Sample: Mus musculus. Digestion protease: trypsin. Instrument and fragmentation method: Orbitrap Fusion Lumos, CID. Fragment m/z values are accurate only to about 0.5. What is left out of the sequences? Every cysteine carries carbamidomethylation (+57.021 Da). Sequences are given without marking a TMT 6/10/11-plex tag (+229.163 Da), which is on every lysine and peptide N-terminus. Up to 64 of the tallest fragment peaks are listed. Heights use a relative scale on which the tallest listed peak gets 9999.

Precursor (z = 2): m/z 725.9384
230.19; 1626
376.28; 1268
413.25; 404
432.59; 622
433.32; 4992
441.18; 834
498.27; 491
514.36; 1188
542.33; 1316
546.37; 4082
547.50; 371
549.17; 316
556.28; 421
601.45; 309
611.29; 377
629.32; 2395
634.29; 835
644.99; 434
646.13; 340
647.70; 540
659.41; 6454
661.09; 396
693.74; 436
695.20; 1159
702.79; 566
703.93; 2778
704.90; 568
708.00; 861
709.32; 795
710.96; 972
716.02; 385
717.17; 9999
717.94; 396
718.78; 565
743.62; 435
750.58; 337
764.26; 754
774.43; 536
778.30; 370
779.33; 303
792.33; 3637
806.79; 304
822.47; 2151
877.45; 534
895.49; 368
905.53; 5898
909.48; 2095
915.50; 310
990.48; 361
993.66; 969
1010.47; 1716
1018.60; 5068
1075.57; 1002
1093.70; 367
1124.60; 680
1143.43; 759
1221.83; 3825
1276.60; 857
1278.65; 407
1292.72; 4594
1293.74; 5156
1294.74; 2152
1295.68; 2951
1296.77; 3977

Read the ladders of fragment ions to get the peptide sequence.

A neutral mass of 1449.862 Da follows from the precursor at m/z 725.9384 with charge 2+.

Stepping through the y ions from the C-terminus, beginning from water plus a proton (19.018):
y1 376.28: +357.26 = K(+229.16)
y2 433.32: +57.04 = G
y3 546.37: +113.05 = L/I
y4 659.41: +113.04 = L/I
y5 822.47: +163.06 = Y
y6 909.48: +87.01 = S
y7 1010.47: +100.99 = T
y8 1124.60: +114.13 = N
Delta (MH+ - last y): 326.27 = P with the terminal +229.16

Beginning at a proton (1.007), read the b ions from the N-terminus:
b2 441.18: +440.17 = a gap that may be N + P, after taking off the terminal +229.16 (this step gives no order)
b3 542.33: +101.15 = T
b4 629.32: +86.99 = S
b5 792.33: +163.01 = Y
b6 905.53: +113.20 = L/I
b7 1018.60: +113.07 = L/I
b8 1075.57: +56.97 = G
From the final b ion to the whole peptide (MH+ minus water): 357.29 = K(+229.16)

The matched peptide is PNTSYIIGK, calculated mass 1449.860 Da. Note that the steps do not separate L from I.

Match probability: 0.99
Annotated peaks: [(376.28, "y1"), (413.25, "a2"), (433.32, "y2"), (441.18, "b2"), (514.36, "a3"), (542.33, "b3"), (546.37, "y3"), (547.50, "y3 13C"), (611.29, "b4-H2O"), (629.32, "b4"), (659.41, "y4"), (717.17, "prec-H2O 2+"), (774.43, "b5-H2O"), (792.33, "b5"), (822.47, "y5"), (877.45, "a6"), (905.53, "b6"), (909.48, "y6"), (993.66, "y7-NH3"), (1010.47, "y7"), (1018.60, "b7"), (1075.57, "b8"), (1124.60, "y8")]